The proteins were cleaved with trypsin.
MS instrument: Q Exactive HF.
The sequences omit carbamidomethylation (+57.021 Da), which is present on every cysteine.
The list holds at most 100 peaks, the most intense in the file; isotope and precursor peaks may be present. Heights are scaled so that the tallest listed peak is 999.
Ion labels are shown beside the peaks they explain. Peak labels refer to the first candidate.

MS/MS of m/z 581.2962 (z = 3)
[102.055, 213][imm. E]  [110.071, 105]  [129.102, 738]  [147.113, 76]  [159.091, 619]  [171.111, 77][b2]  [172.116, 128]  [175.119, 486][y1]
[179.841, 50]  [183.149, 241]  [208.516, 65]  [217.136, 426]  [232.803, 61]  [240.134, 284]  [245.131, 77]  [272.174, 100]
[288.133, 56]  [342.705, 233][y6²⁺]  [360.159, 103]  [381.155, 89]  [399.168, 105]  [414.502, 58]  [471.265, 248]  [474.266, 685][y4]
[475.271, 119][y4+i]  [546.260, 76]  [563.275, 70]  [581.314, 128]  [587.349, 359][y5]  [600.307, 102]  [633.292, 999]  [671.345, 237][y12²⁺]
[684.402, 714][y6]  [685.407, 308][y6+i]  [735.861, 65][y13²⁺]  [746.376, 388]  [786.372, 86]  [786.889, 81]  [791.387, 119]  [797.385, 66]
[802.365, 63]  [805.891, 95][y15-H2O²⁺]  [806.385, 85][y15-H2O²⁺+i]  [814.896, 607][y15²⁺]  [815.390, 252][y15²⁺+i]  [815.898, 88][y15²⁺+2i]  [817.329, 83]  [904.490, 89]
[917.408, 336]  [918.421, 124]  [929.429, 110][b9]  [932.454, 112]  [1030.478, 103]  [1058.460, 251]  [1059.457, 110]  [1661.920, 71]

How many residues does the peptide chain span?
Its length is 16 residues.

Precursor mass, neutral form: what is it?
That works out to 1740.867 Da: (m/z − 1.00728) × 3.

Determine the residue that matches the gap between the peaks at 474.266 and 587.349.
Difference 113.083, in line with leucine or isoleucine (L/I) (residue mass 113.084).

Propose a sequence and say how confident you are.
  LGTEREGGEEPLGIER | 99%

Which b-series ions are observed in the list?
b2 and b9.

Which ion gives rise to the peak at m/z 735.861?
Assignment for m/z 735.861: y13²⁺, i.e. the last 13 residues (EREGGEEPLGIER), charge 2+.

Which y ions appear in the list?
y1, y4, y5, y6, y12, y13 and y15.